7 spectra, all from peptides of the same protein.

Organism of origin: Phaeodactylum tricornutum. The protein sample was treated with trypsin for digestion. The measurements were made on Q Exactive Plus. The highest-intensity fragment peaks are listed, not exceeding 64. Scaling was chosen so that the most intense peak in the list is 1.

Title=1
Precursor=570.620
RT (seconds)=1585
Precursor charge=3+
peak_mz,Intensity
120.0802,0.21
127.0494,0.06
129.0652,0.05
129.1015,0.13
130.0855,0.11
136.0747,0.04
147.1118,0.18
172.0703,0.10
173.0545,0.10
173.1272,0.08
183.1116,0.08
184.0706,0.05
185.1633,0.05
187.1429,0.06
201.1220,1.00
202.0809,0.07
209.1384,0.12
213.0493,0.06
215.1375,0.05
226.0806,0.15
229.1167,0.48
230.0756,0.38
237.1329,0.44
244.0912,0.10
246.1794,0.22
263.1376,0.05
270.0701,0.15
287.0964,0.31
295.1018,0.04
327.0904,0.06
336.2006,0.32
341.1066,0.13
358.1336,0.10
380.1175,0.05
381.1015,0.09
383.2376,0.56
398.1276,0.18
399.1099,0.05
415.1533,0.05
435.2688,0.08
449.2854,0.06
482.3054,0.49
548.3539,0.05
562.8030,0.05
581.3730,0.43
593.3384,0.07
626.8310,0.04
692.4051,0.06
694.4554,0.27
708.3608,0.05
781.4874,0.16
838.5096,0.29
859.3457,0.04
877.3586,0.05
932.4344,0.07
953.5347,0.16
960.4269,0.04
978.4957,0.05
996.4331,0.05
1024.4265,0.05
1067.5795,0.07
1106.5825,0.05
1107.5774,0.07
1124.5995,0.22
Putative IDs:
1) VENDGAGNDGSLVVHVK | 99%
Matched peaks: y_1+ at 147.1118; y_2+ at 246.1794; y_3+ at 383.2376; y_4+ at 482.3054; y_5+ at 581.3730; y_6+ at 694.4554; y_7+ at 781.4874; y_8+ at 838.5096; y_9+ at 953.5347; y_10+ at 1067.5795; y_11+ at 1124.5995; y_11++ at 562.8030; y_13++ at 626.8310; b_2+ at 229.1167; y_1-H2O+ at 129.1015; y_1-NH3+ at 130.0855; y_11-H2O+ at 1106.5825; y_11-NH3+ at 1107.5774; a_2+ at 201.1220; int. GA at 129.0652; int. GN at 172.0703; int. DG at 173.0545; int. ND-CO at 202.0809; int. VH-CO at 209.1384; int. EN-H2O at 226.0806; int. ND at 230.0756; int. VH at 237.1329; int. EN at 244.0912; int. NDG at 287.0964; int. VVH at 336.2006; int. NDGA at 358.1336; int. VVHV at 435.2688; int. LVVH at 449.2854

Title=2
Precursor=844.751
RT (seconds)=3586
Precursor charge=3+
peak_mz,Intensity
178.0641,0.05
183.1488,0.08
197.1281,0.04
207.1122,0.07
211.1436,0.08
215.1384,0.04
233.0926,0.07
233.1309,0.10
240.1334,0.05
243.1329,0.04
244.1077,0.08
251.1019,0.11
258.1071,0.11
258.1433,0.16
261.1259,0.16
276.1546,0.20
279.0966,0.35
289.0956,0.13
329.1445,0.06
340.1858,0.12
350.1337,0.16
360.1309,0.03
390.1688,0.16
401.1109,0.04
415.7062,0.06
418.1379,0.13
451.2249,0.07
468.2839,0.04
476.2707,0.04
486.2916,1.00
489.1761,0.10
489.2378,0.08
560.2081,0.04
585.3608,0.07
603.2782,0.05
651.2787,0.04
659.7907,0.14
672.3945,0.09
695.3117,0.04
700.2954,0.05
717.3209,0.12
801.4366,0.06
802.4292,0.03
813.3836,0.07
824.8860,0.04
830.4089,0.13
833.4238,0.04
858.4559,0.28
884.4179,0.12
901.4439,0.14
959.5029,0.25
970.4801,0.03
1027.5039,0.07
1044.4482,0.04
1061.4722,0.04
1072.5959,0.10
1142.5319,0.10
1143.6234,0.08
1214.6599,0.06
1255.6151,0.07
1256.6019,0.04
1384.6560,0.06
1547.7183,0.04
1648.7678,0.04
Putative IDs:
1) M[Oxidation]LEVNNLAC[Carbamidomethyl]QEAALTGESVPIEK | 99%
Matched peaks: y_2+ at 276.1546; y_4+ at 486.2916; y_5+ at 585.3608; y_6+ at 672.3945; y_7+ at 801.4366; y_8+ at 858.4559; y_9+ at 959.5029; y_10+ at 1072.5959; y_11+ at 1143.6234; y_12+ at 1214.6599; b_2+ at 261.1259; b_3+ at 390.1688; b_4+ at 489.2378; b_5+ at 603.2782; b_6+ at 717.3209; b_7+ at 830.4089; b_8+ at 901.4439; b_9+ at 1061.4722; y_2-H2O+ at 258.1433; y_4-H2O+ at 468.2839; b_2-CH4SO+ at 197.1281; b_6-NH3+ at 700.2954; b_7-NH3+ at 813.3836; b_8-NH3+ at 884.4179; b_9-NH3+ at 1044.4482; a_2+ at 233.1309; int. PI-CO at 183.1488; int. PI at 211.1436; int. LT at 215.1384; int. LE at 243.1329; int. QE at 258.1071; int. C[Carbamidomethyl]Q at 289.0956; int. QEA at 329.1445; int. PIE at 340.1858; int. AC[Carbamidomethyl]Q at 360.1309; int. C[Carbamidomethyl]QE at 418.1379; int. AC[Carbamidomethyl]QE at 489.1761
Likely also present: YDAYGWETYEIDGHDLETVEK (3+), giving b_2+ at 279.0966; b_3+ at 350.1337; y_4+ at 476.2707; y_7+ at 833.4238; y_8+ at 970.4801; y_9+ at 1027.5039; y_10+ at 1142.5319; y_11+ at 1255.6151; y_12+ at 1384.6560; y_13+ at 1547.7183; y_14+ at 1648.7678

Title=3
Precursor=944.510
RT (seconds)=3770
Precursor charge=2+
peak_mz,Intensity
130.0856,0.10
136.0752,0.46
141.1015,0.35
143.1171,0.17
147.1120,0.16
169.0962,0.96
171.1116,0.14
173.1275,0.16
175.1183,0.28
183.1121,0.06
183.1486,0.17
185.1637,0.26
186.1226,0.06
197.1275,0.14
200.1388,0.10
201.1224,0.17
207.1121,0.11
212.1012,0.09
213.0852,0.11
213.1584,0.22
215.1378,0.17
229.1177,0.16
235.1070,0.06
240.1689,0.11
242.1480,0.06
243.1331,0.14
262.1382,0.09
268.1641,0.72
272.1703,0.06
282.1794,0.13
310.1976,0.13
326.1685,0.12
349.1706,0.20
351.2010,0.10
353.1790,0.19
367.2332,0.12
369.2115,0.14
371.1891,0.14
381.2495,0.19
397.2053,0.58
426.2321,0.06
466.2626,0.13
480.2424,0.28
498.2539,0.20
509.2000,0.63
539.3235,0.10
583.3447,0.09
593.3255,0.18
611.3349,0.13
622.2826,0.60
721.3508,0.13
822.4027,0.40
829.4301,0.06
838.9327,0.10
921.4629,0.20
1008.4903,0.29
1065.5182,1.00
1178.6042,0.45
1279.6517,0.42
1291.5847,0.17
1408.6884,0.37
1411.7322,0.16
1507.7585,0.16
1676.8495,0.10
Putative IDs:
1) VLPAVETLGSVTVIC[Carbamidomethyl]SDK | 99%
Matched peaks: y_1+ at 147.1120; y_2+ at 262.1382; y_3+ at 349.1706; y_4+ at 509.2000; y_5+ at 622.2826; y_6+ at 721.3508; y_7+ at 822.4027; y_8+ at 921.4629; y_9+ at 1008.4903; y_10+ at 1065.5182; y_11+ at 1178.6042; y_12+ at 1279.6517; y_13+ at 1408.6884; y_14+ at 1507.7585; b_2+ at 213.1584; b_4+ at 381.2495; y_1-NH3+ at 130.0856; y_16-H2O++ at 829.4301; a_2+ at 185.1637; int. PA-CO at 141.1015; int. AV-CO at 143.1171; int. PA at 169.0962; int. AV at 171.1116; int. VT-CO at 173.1275; int. VT-H2O at 183.1121; int. TL-H2O at 197.1275; int. VT at 201.1224; int. TL at 215.1378; int. VE at 229.1177; int. PAV at 268.1641; int. LPA at 282.1794; int. PAVE at 397.2053; int. PAVET at 498.2539; int. PAVETL at 611.3349

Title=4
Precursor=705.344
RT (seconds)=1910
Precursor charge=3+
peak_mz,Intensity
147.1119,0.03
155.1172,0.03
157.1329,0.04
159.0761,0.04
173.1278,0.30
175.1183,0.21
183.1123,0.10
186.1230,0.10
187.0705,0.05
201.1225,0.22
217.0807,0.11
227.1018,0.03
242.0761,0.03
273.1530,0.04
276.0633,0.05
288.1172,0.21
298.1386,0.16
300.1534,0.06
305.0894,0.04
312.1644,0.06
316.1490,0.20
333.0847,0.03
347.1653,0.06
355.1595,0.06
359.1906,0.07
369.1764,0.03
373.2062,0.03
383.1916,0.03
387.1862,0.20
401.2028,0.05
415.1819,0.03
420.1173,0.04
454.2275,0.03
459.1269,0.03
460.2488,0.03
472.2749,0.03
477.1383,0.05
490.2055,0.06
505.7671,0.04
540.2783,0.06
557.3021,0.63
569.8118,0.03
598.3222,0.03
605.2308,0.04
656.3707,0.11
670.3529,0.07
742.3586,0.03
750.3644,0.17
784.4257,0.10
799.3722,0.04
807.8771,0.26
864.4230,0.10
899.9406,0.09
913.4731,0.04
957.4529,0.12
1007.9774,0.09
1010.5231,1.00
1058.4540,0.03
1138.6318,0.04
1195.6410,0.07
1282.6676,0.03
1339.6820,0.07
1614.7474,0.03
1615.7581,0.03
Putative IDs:
1) VTDAIDC[Carbamidomethyl]GSGKPEQVPLGDR | 99%
Matched peaks: y_1+ at 175.1183; y_3+ at 347.1653; y_4+ at 460.2488; y_5+ at 557.3021; y_6+ at 656.3707; y_7+ at 784.4257; y_8+ at 913.4731; y_9+ at 1010.5231; y_9++ at 505.7671; y_10++ at 569.8118; y_11+ at 1195.6410; y_11++ at 598.3222; y_12+ at 1282.6676; y_13+ at 1339.6820; y_13++ at 670.3529; y_14++ at 750.3644; y_15+ at 1614.7474; y_15++ at 807.8771; y_16++ at 864.4230; y_17++ at 899.9406; y_18++ at 957.4529; y_19++ at 1007.9774; b_2+ at 201.1225; b_3+ at 316.1490; b_4+ at 387.1862; y_5-NH3+ at 540.2783; y_15-NH3++ at 799.3722; b_2-H2O+ at 183.1123; b_3-H2O+ at 298.1386; b_4-H2O+ at 369.1764; a_2+ at 173.1278; a_4+ at 359.1906; int. DA-CO at 159.0761; int. GK at 186.1230; int. DA at 187.0705; int. TD at 217.0807; int. PE at 227.1018; int. SGK at 273.1530; int. DC[Carbamidomethyl] at 276.0633; int. TDA at 288.1172; int. DAI at 300.1534; int. C[Carbamidomethyl]GS at 305.0894; int. DC[Carbamidomethyl]G at 333.0847; int. PEQ at 355.1595; int. PLGD at 383.1916; int. TDAI at 401.2028; int. DAID at 415.1819; int. DC[Carbamidomethyl]GS at 420.1173; int. PEQV at 454.2275; y_15+ 13C at 1615.7581

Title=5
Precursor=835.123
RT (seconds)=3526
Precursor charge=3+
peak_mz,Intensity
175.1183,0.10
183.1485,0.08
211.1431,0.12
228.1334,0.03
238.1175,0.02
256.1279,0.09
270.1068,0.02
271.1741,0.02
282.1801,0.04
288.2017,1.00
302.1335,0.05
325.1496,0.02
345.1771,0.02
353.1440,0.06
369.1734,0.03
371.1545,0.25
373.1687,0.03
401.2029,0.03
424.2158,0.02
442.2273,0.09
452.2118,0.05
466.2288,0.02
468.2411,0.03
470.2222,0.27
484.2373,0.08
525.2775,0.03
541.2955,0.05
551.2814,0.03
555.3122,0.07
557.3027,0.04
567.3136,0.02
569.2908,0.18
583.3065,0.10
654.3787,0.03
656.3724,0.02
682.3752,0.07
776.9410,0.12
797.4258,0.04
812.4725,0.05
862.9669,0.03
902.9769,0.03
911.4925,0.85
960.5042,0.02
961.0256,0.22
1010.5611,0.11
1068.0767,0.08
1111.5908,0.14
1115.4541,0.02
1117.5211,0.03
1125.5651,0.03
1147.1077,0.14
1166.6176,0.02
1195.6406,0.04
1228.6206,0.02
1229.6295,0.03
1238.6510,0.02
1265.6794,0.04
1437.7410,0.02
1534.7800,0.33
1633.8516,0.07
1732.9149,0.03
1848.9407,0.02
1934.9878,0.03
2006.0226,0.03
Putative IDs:
1) IPASDVVPGDVVVLGTGDRVPGDIR | 99%
Matched peaks: y_1+ at 175.1183; y_2+ at 288.2017; y_5+ at 557.3027; y_6+ at 656.3724; y_7+ at 812.4725; y_15++ at 776.9410; y_17++ at 862.9669; y_18++ at 911.4925; y_19++ at 961.0256; y_20++ at 1010.5611; y_21++ at 1068.0767; y_22++ at 1111.5908; y_23++ at 1147.1077; y_24++ at 1195.6406; y_24+++ at 797.4258; b_2+ at 211.1431; b_3+ at 282.1801; b_5+ at 484.2373; b_6+ at 583.3065; b_7+ at 682.3752; y_2-NH3+ at 271.1741; y_11-NH3+ at 1125.5651; y_12-NH3+ at 1238.6510; y_18-NH3++ at 902.9769; b_5-H2O+ at 466.2288; a_2+ at 183.1485; a_6+ at 555.3122; a_7+ at 654.3787; int. PAS-H2O at 238.1175; int. PAS at 256.1279; int. PGD at 270.1068; int. SDV at 302.1335; int. VPGD at 369.1734; int. PASD at 371.1545; int. ASDV at 373.1687; int. SDVV at 401.2029; int. PGDVV at 468.2411; int. PASDV at 470.2222; int. PGDVVV at 567.3136; int. PASDVV at 569.2908

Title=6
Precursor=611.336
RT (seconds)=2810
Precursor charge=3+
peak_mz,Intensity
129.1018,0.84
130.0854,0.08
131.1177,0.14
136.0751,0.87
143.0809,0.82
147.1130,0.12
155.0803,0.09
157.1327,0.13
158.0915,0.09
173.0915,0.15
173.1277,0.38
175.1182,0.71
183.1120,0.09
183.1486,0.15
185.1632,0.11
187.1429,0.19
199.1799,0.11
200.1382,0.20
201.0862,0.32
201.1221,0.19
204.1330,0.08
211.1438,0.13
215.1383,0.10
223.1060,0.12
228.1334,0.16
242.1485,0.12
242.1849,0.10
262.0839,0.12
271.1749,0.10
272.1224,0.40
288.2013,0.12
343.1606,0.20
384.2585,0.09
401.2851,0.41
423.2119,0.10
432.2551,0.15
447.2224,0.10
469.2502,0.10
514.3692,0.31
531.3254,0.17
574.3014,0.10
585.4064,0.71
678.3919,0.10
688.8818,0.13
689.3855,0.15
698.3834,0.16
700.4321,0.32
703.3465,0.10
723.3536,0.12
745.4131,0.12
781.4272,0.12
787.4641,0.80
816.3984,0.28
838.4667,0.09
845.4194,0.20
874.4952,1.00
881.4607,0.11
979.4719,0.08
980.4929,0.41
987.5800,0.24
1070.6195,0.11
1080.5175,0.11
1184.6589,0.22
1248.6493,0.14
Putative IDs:
1) AAEALKNM[Oxidation]LSSDAILIR | 99%
Matched peaks: y_1+ at 175.1182; y_2+ at 288.2013; y_3+ at 401.2851; y_4+ at 514.3692; y_5+ at 585.4064; y_6+ at 700.4321; y_7+ at 787.4641; y_8+ at 874.4952; y_9+ at 987.5800; y_11+ at 1248.6493; y_12++ at 688.8818; b_2+ at 143.0809; b_3+ at 272.1224; b_4+ at 343.1606; b_7+ at 698.3834; b_8+ at 845.4194; b_8++ at 423.2119; y_1-NH3+ at 158.0915; y_2-NH3+ at 271.1749; y_3-NH3+ at 384.2585; y_10-CH4SO+ at 1070.6195; y_11-CH4SO+ at 1184.6589; int. AE-CO at 173.0915; int. LS-CO at 173.1277; int. LS-H2O at 183.1120; int. AE at 201.0862; int. LS at 201.1221; int. LK at 242.1849; int. NM[Oxidation] at 262.0839; y_12++ 13C at 689.3855

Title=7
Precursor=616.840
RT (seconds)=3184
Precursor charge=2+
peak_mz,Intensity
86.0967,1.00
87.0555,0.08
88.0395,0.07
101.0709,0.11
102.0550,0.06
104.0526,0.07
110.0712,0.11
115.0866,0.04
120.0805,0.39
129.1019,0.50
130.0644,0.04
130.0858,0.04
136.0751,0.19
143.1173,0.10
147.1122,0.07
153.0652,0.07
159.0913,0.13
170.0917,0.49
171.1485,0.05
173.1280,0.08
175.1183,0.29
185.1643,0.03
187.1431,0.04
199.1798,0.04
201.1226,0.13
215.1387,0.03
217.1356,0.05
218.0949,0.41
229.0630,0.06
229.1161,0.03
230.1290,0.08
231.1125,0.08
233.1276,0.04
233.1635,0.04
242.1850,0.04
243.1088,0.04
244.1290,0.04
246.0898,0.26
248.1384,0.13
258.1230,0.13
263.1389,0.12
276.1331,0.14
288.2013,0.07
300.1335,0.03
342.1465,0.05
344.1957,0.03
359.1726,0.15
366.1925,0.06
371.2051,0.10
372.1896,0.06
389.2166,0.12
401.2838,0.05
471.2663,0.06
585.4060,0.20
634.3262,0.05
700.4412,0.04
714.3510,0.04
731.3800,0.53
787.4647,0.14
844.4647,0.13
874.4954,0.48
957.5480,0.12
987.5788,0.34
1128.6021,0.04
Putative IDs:
1) NMLSSDAILIR | 95%
Matched peaks: y_1+ at 175.1183; y_2+ at 288.2013; y_3+ at 401.2838; y_5+ at 585.4060; y_7+ at 787.4647; y_8+ at 874.4954; y_9+ at 987.5788; b_2+ at 246.0898; b_3+ at 359.1726; b_2-NH3+ at 229.0630; b_3-NH3+ at 342.1465; a_1+ at 87.0555; a_2+ at 218.0949; int. LS-CO at 173.1280; int. LS at 201.1226; immonium L/I at 86.0967; immonium D at 88.0395; immonium M at 104.0526

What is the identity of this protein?
Cation-transporting P-type ATPase N-terminal domain-containing protein (PHATRDRAFT_23629, B7GCD8).

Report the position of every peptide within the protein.
AAEALKNMLSSDAILIR (136-152), NMLSSDAILIR (142-152), IPASDVVPGDVVVLGTGDRVPGDIR (159-183), MLEVNNLACQEAALTGESVPIEK (184-206), VTDAIDCGSGKPEQVPLGDR (207-226), VLPAVETLGSVTVICSDK (348-365), VENDGAGNDGSLVVHVK (494-510).

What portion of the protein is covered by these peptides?
They account for 120 of the protein's 982 residues (12%).